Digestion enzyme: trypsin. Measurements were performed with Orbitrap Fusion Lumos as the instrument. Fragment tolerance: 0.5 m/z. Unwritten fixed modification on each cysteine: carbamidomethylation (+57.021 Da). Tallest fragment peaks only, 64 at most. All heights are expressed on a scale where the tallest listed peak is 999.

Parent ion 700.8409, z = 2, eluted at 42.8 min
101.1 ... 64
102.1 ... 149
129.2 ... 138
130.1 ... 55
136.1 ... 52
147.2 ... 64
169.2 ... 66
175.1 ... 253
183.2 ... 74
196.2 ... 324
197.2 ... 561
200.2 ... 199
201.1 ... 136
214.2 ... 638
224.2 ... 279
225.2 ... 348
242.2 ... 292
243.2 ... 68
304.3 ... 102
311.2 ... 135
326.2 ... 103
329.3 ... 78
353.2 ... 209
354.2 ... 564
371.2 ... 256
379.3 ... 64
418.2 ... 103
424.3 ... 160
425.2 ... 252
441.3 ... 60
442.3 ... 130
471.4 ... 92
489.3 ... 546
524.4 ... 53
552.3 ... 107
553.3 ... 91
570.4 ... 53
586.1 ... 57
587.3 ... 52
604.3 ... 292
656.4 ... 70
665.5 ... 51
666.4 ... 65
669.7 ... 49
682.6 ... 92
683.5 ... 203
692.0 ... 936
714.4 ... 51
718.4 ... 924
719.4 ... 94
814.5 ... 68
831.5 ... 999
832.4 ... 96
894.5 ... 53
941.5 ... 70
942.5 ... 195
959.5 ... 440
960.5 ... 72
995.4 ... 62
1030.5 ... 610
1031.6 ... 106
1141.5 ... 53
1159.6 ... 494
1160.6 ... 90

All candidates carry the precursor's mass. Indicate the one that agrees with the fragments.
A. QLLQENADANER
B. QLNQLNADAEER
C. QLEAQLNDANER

It's C: QLEAQLNDANER. Matched b and y ions by option: 7 for A, 4 for B and 15 for C.

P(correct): 99%
Annotated peaks:
y7 831.5
precursor-H2O++ 692.0
y6 718.4
a2 214.2
y9 1030.5
b3-NH3 354.2
y4 489.3
y10 1159.6
y8 959.5
b2-NH3 225.2
y5 604.3
b2 242.2
b2-H2O 224.2
b3 371.2
y1 175.1
b4-NH3 425.2
b3-H2O 353.2
b6 683.5
y8-NH3 942.5
b4-H2O 424.3
b4 442.3
b5-H2O 552.3
y9 isotope 1031.6
y3 418.2
y2 304.3
y7 isotope 832.4
y6 isotope 719.4
y4-H2O or y8-H2O++ 471.4
y10 isotope 1160.6
y8 isotope 960.5
y8-H2O 941.5
y7-NH3 814.5
b6-NH3 666.4
a1 101.1
b8-H2O 894.5
y10-H2O 1141.5
b5 570.4
b6-H2O 665.5